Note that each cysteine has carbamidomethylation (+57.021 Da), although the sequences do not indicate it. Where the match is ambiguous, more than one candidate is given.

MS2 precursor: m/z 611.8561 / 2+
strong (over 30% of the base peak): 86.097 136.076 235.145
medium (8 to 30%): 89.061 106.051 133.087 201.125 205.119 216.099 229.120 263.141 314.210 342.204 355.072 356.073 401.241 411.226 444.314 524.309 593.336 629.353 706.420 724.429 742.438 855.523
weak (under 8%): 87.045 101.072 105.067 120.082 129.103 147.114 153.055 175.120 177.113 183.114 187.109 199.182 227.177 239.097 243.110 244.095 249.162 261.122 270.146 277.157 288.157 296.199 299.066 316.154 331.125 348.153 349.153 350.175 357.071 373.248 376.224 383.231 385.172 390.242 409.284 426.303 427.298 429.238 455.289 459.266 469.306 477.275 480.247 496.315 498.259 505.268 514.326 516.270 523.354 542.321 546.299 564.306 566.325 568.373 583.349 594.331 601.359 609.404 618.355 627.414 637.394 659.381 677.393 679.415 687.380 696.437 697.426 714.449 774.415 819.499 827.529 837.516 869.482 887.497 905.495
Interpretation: IDLLSSLIYVS
Estimated probability: 0.99
Modified residues: none; Chemical formula: C57H95N11O18; Theoretical neutral mass: 1221.6857 Da; Error: +9.8 ppm; Explained intensity: 64%; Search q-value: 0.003
Peak labels: {"86.097": "imm L/I", "106.051": "y(1)", "136.076": "imm Y", "187.109": "y(2)-18", "199.182": "internal LL-28", "201.125": "a(2)", "205.119": "y(2)", "227.177": "internal LL", "229.120": "b(2)", "235.145": "internal YV-28", "249.162": "internal IY-28", "263.141": "internal YV", "270.146": "internal LSS-18", "277.157": "internal IY", "288.157": "internal LSS", "314.210": "a(3)", "342.204": "b(3)", "350.175": "y(3)-18", "376.224": "internal IYV", "390.242": "internal LIY", "401.241": "internal LLSS", "429.238": "internal DLLS", "455.289": "b(4)", "477.275": "internal SLIY", "514.326": "a(5)", "524.309": "b(5)-18", "542.321": "b(5)", "601.359": "a(6)", "629.353": "b(6)", "724.429": "b(7)-18", "742.438": "b(7)", "827.529": "a(8)", "837.516": "b(8)-18", "855.523": "b(8)"}

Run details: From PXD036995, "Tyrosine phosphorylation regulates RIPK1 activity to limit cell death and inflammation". The analysed material came from Homo sapiens. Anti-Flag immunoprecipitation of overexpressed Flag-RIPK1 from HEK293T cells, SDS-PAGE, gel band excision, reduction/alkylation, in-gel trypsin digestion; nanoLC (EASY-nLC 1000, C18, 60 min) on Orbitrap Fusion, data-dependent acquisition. Sample details: strain: HEK293T; material: cells; genotype: overexpression of Flag-tagged human RIPK1; treatment: anti-Flag pull-down of Flag-RIPK1; extract: anti-Flag immunoprecipitate, in-gel tryptic digest. Digestion was done with trypsin. Spectra were recorded on Orbitrap Fusion using HCD fragmentation.